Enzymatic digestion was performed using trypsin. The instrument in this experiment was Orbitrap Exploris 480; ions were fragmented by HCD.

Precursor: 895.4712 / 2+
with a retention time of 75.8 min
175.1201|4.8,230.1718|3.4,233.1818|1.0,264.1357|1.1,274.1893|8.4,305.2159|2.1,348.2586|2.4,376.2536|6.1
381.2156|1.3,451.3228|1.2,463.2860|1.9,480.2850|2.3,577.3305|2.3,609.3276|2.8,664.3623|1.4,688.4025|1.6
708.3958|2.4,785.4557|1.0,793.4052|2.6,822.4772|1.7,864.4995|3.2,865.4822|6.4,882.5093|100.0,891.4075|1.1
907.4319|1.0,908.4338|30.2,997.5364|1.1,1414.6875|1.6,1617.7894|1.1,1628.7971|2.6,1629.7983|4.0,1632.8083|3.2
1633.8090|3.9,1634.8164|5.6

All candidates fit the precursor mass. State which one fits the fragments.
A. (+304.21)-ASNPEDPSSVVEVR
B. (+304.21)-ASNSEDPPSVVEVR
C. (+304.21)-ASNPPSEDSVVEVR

(B)

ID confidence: very high, 99%
Annotated peaks: y(1) = 175.1201 | y(2) = 274.1893 | y(6) = 688.4025 | y(7) = 785.4557 | y(8) = 882.5093 | y(9) = 997.5364 | y(13) = 1414.6875 | b(1) = 376.2536 | b(2) = 463.2860 | b(3) = 577.3305 | b(4) = 664.3623 | b(5) = 793.4052 | b(6) = 908.4338 | y(8)-H2O = 864.4995 | y(8)-NH3 = 865.4822 | b(6)-NH3 = 891.4075 | a(1) = 348.2586 | internal PPSV = 381.2156 | internal PPSVV = 480.2850 | internal PPSVVE = 609.3276 | intact tag = 305.2159